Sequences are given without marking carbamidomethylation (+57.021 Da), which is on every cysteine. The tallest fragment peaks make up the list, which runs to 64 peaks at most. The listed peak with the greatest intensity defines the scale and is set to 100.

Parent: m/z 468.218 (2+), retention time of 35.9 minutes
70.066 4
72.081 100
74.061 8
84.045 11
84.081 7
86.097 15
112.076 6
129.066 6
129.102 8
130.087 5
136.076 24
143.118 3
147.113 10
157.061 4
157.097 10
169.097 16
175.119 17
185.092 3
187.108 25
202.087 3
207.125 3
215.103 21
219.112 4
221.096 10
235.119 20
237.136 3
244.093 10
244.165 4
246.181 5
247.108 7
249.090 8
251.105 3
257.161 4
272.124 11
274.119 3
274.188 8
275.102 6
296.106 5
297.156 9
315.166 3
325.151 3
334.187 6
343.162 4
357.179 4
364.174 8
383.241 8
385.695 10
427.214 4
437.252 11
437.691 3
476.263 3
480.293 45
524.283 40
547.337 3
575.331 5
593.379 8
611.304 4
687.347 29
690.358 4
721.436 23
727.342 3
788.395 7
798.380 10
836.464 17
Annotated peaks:
175.119	y1 +R
274.188	y2 +V
437.252	y3 +Y
524.283	y4 +S
687.347	y5 +Y
788.395	y6 +T
249.090	b2 +M(ox)T
257.161	y2-NH3
385.695	y6-H2O^2
185.092	b2-CH4SO
221.096	a2
72.081	immonium V
74.061	immonium T
136.076	immonium Y
Top candidate: M(ox)TYSYVR
Match probability: 0.99
Theoretical neutral mass: 934.4219 Da | Share of listed intensity explained: 40% | Backbone bonds with an ion: 6 of 6 | From protein: Uncharacterized protein (PBR_0427, D8DUE7) | Organism: Segatella baroniae | Precursor neutral mass: 934.421 Da

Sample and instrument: Derived from Segatella baroniae B14. Recorded for this sample: strain: B14; material: cells; medium: M2-B. The proteins underwent trypsin digestion. Fragmentation: HCD; instrument: Q Exactive HF.